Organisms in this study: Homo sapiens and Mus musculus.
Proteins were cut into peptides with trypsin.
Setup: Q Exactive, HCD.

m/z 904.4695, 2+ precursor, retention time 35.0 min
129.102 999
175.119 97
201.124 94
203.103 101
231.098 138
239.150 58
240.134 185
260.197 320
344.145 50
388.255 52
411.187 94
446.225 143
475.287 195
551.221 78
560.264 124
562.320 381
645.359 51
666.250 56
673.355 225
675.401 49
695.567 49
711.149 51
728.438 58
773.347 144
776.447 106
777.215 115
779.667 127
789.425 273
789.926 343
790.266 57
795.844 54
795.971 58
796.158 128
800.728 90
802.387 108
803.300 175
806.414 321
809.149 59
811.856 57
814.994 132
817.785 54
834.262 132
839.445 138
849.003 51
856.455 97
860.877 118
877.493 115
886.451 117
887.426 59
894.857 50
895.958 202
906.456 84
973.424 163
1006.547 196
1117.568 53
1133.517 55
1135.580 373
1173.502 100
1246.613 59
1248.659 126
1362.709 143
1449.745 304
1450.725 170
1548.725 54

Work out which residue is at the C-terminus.
Leucine or isoleucine (L/I)

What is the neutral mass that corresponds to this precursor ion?
Evaluating 2 × (m/z − 1.00728) gives 1806.924 Da.

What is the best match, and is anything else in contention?
TEKSNIEETTISSQKI (99%)

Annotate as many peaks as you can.
201.124	int. IS
203.103	a2
231.098	b2
260.197	y2
388.255	y3
446.225	b4
475.287	y4
560.264	b5
562.320	y5
645.359	a6
673.355	b6
675.401	y6
776.447	y7
789.425	y14(2+)
789.926	y14(2+) isotope
802.387	b7
877.493	y8
895.958	prec-17(2+)
1006.547	y9
1117.568	y10-18
1133.517	b10
1135.580	y10
1246.613	b11
1248.659	y11
1362.709	y12
1449.745	y13
1548.725	b14

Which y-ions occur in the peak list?
y2, y3, y4, y5, y6, y7, y8, y9, y10, y11, y12, y13 and y14.

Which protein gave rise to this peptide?
Alpha-internexin (INA, Q16352, Homo sapiens), residues 484 to 499.

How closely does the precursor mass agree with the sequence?
That is an error of +1.9 ppm, since the calculated m/z is 904.4678.